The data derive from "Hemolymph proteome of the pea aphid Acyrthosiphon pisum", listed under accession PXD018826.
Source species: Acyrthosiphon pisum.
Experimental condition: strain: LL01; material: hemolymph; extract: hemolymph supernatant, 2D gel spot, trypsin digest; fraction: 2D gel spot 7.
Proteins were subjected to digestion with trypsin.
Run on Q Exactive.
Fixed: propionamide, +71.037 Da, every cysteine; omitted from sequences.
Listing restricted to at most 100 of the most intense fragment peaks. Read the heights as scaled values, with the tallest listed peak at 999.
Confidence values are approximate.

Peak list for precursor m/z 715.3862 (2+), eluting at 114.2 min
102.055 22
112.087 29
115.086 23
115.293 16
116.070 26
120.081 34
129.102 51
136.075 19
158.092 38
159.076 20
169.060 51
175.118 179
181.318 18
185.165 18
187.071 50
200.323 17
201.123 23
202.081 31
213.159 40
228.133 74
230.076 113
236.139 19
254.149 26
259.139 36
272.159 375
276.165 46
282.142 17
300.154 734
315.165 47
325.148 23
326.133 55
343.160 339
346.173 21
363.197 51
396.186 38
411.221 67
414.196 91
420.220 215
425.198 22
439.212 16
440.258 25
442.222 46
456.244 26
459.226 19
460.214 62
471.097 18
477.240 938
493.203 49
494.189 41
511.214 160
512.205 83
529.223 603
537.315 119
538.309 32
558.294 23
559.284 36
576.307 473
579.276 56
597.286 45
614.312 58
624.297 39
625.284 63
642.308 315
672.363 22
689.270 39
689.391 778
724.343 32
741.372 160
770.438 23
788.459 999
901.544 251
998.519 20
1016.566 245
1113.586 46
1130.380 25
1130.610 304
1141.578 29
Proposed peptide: (fo)-SAINDIVLVGGSTR
Estimated confidence: fairly high, 85%
Formula: C60H104N18O22 | Precursor error: +0.4 ppm | Intensity explained: 88% | Bond coverage: 12 of 13 | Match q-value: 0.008 | Taxon: Acyrthosiphon pisum
Identified fragments: y1 at 175.118, y2 at 276.165, y3 at 363.197, y4 at 420.220, y5 at 477.240, y6 at 576.307, y7 at 689.391, y8 at 788.459, y9 at 901.544, y10 at 1016.566, y11 at 1130.610, b2 at 187.071, b3 at 300.154, b4 at 414.196, b5 at 529.223, b6 at 642.308, b7 at 741.372, y1-NH3 at 158.092, y2-NH3 at 259.139, y3-NH3 at 346.173, y5-H2O at 459.226, y5-NH3 at 460.214, y6-H2O at 558.294, y6-NH3 at 559.284, y7-NH3 at 672.363, y11-NH3 at 1113.586, b2-H2O at 169.060, b3-H2O at 282.142, b4-H2O at 396.186, b5-H2O at 511.214, b6-H2O at 624.297, b6-NH3 at 625.284, b7-NH3 at 724.343, a2 at 159.076, a3 at 272.159, a6 at 614.312, int IV-CO at 185.165, int GGS at 202.081, int IV at 213.159, int IN at 228.133, int ND at 230.076, int IND at 343.160, int INDI at 456.244, imm. R-NH3 at 112.087